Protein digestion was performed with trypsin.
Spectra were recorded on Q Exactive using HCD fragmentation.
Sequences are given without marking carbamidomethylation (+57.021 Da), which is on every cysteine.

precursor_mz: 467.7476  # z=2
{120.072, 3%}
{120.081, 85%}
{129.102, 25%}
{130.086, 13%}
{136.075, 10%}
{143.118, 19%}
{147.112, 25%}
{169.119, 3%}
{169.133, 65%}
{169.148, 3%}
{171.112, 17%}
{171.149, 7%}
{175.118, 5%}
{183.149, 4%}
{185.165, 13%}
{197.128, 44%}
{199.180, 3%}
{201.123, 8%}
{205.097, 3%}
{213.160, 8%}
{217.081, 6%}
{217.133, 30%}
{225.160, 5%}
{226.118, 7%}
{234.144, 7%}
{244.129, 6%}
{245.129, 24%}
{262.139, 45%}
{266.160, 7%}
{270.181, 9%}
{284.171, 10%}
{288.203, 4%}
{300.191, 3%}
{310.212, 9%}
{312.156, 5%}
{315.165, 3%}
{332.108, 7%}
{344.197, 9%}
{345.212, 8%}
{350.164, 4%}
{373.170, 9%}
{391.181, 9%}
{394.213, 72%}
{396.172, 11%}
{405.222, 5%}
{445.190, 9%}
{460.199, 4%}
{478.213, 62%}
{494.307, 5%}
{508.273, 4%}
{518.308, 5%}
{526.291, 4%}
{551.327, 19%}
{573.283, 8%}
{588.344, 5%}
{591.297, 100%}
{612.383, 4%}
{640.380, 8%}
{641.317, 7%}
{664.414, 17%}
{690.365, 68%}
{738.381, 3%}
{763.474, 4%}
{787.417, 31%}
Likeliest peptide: FPVISEDK
Est. probability: 0.99
Lower-ranked matches: nothing close
Elemental formula: C43H67N9O14; Theoretical neutral mass: 933.4807 Da; Error: -0.1 ppm; Bond coverage: 7 of 7; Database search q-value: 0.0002; Neutral mass: 933.481 Da; Residues the ladder does not order: none
Peak labels:
591.30  y5
120.08  imm. F
394.21  y7++
690.37  y6
169.13  int PV-CO
478.21  y4
262.14  y2
197.13  int PV
787.42  y7
217.13  a2
147.11  y1
129.10  y1-H2O
245.13  b2
130.09  y1-NH3
185.17  int VI-CO
373.17  y3-H2O
310.21  int PVI
391.18  y3
445.19  int ISED
344.20  b3
213.16  int VI
201.12  int IS
573.28  y5-H2O
332.11  int SED
641.32  int PVISED
244.13  y2-H2O
217.08  int SE
460.20  y4-H2O
300.19  int VIS